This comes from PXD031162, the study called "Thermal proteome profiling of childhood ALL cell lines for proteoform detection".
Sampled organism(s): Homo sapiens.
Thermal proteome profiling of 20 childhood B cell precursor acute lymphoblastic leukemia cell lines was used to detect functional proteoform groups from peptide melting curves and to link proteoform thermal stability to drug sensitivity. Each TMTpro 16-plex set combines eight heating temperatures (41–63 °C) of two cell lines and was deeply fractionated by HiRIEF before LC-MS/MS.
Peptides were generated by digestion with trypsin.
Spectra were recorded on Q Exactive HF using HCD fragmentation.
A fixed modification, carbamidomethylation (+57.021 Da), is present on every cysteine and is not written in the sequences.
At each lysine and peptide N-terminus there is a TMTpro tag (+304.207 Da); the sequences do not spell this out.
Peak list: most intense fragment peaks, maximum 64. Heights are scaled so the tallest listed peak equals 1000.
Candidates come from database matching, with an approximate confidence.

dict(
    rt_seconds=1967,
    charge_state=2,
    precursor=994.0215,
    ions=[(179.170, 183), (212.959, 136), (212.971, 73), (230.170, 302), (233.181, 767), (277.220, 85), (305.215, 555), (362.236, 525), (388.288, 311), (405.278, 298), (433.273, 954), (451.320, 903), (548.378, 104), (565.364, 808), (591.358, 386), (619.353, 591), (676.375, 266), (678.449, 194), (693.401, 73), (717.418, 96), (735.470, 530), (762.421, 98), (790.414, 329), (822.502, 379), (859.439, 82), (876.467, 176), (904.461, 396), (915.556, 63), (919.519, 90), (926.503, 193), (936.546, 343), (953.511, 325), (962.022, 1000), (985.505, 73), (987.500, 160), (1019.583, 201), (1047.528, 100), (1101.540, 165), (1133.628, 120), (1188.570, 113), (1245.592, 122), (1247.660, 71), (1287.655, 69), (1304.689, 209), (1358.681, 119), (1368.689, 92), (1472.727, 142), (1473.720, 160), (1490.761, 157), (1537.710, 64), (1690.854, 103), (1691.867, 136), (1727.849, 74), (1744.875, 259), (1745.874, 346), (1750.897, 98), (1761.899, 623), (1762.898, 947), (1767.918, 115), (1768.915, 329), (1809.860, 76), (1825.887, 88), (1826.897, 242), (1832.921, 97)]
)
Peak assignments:
451.32,y1 +K
565.36,y2 +N
678.45,y3 +L
735.47,y4 +G
822.50,y5 +S
936.55,y6 +N
1368.69,y10
362.24,b1 +G
433.27,b2 +A
619.35,b3 +W
676.38,b4 +G
790.41,b5 +N
904.46,b6 +N
919.52,y6-17
1019.58,y7-64
1133.63,y8-64
1247.66,y9-64
1304.69,y10-64
1490.76,y11-64
987.50,b7-64
1101.54,b8-64
1188.57,b9-64
1245.59,b10-64
1358.68,b11-64
1472.73,b12-64
405.28,a2
591.36,a3
762.42,a5
876.47,a6
962.02,precursor-64^2
985.51,precursor-17^2
305.22,tag ion
1473.72,b12-64 13C
Top candidate: GAWGNNM(+15.99)NSGLNK (confidence 0.99)
Precursor error: +2.3 ppm
Intensity explained: 62%
Bond coverage: 12 of 12
Protein: Friend leukemia integration 1 transcription factor (FLI1, Q01543)
Organism: Homo sapiens
Stretches of unproven order: none